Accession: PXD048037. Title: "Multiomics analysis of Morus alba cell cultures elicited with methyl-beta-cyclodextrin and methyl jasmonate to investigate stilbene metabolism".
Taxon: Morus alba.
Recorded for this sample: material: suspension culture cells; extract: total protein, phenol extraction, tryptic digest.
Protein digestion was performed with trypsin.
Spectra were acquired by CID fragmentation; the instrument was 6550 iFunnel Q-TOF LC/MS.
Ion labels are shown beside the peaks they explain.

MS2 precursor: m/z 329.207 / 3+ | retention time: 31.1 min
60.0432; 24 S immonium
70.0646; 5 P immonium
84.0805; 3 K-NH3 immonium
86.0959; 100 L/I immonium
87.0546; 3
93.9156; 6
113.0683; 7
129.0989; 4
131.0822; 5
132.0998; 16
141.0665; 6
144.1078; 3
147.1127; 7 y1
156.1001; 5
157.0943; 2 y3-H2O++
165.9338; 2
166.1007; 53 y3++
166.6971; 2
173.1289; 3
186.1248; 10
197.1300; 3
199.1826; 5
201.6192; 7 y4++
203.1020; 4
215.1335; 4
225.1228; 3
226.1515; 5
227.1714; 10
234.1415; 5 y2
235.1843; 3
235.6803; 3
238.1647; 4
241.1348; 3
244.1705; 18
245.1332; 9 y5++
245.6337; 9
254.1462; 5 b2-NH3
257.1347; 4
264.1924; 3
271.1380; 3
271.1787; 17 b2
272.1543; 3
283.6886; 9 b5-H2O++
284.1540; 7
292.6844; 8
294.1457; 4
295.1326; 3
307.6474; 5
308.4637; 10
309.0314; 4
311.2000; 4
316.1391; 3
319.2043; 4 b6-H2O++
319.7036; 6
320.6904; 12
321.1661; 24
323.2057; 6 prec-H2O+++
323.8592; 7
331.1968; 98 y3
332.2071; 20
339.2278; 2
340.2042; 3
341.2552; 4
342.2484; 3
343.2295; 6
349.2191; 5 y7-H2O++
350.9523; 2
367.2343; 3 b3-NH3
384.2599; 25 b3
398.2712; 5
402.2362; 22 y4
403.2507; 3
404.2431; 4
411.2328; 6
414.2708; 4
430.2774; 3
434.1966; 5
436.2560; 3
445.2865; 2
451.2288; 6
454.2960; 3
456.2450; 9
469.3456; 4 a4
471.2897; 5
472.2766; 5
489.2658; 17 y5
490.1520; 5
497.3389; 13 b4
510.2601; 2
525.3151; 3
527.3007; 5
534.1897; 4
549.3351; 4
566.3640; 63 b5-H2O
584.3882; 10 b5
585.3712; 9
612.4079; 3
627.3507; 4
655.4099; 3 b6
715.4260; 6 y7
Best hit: K(+43.01)VIISAPSK, likely; (+43.01)-KVIISAPSK, long shot
Localization is not certain.
Measured neutral mass: 984.599 Da